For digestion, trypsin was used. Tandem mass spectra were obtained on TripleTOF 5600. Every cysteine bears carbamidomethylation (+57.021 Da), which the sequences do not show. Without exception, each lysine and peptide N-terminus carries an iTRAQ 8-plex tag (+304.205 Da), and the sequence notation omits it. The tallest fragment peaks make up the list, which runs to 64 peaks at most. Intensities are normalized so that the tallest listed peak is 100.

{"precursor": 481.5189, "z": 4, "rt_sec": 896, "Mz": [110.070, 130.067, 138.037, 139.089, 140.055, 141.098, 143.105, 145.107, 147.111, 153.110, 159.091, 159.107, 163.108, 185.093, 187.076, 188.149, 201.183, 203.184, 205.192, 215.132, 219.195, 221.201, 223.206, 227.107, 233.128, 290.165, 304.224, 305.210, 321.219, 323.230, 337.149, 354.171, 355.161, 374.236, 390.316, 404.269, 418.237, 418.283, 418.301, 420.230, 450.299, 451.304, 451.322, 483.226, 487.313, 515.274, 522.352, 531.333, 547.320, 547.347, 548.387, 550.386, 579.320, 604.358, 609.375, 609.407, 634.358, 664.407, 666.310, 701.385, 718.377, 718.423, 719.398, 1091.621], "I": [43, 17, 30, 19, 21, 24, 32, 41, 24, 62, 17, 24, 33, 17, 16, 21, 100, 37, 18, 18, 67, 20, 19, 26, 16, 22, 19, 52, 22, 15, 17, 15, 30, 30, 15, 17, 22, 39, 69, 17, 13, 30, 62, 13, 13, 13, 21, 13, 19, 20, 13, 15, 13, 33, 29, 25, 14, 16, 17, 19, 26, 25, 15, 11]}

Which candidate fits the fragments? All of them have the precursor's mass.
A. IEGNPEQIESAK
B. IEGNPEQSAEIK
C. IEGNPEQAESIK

IEGNPEQIESAK, option A. Count the b and y ions that match: 6 for A, 4 for B and 4 for C.

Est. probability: 0.95
Assignments: {"451.322": "y1", "522.352": "y2", "609.375": "y3", "418.301": "b1", "547.347": "b2", "604.358": "b3", "701.385": "b4-NH3"}